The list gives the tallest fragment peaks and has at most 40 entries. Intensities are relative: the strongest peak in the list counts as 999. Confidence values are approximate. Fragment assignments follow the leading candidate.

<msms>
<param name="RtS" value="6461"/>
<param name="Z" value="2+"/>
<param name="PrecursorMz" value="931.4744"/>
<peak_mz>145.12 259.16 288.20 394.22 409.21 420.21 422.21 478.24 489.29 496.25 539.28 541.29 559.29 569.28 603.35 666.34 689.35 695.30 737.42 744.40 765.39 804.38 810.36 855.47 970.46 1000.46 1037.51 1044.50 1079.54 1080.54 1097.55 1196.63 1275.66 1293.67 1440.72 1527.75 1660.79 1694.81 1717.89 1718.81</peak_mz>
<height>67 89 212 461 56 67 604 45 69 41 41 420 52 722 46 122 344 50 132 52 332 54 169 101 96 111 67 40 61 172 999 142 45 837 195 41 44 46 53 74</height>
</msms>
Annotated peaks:
288.20: y2
689.35: y6
804.38: y7
1097.55: y10
1196.63: y11
1293.67: y12
1440.72: y13
1660.79: y15
422.21: b3
569.28: b4
666.34: b5
765.39: b6
1079.54: y10-H2O
1080.54: y10-NH3
1275.66: y12-H2O
394.22: a3
541.29: a4
Best hit: (+144.10)-GGYFPVPPVDSAQDLR
ID confidence: 0.90
Modified residues: an iTRAQ 4-plex tag on the N-terminus
Molecular formula: C82[13C]3H128N21[15N]O25
Precursor error: -8.0 ppm
Intensity explained: 78%
Cleavages seen: 8 of 15
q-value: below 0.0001
Source protein: Glutamine synthetase (glnA, P07804)
Protein positions: 178-193
Neutral mass: 1860.934 Da
Residues whose order the peaks leave open: G2-Y3, P7-V9, S11-D14, L15-R16

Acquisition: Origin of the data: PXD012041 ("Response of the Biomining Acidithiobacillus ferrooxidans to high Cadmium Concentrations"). The sample was prepared from Acidithiobacillus ferrooxidans ATCC 53993. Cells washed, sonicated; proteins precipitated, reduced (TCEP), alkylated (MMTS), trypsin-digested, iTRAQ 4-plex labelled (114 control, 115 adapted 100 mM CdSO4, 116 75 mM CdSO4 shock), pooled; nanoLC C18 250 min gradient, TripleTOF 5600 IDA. Conditions of this sample: strain: ATCC 53993; material: cells; itraq mix: control (114), adapted to 100 mM CdSO4 (115), 60 min shock in 75 mM CdSO4 (116). Protein digestion was performed with trypsin. Analysis was carried out on TripleTOF 5600.